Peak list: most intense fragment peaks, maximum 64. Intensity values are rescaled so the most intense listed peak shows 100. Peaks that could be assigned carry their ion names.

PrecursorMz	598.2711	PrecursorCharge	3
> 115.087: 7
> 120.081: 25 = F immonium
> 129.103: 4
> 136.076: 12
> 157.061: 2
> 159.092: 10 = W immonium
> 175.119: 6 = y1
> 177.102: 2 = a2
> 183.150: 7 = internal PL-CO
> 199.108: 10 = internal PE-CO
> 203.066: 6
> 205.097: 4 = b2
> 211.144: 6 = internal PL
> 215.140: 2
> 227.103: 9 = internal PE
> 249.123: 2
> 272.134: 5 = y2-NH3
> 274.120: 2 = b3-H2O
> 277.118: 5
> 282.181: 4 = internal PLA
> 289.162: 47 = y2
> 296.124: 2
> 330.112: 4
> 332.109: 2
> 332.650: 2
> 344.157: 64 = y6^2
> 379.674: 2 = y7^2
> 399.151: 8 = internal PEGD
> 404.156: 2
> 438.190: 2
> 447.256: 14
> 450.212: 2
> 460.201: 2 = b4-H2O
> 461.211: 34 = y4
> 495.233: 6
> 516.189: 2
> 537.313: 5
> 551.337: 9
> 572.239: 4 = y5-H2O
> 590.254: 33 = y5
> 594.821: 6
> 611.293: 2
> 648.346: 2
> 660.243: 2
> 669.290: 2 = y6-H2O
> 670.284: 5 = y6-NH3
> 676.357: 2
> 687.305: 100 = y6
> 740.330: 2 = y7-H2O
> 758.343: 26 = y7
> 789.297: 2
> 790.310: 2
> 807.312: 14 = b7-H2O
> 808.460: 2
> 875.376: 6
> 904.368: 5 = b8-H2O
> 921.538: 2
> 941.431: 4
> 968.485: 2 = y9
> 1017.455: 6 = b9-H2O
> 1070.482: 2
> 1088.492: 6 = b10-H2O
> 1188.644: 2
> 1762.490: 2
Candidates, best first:
- FGSWMTDPLAPEGDNR (0.99)
PTMs: none
Molecular formula: C78H113N21O26S
Monoisotopic mass: 1791.7886 Da
Measured neutral mass: 1791.791 Da
Residues the ladder does not order: F1-G2, S3-D7, P8-L9, G13-D14

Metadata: Organism: Homo sapiens. Enzymatic digestion was performed using trypsin. Tandem mass spectra were obtained by HCD.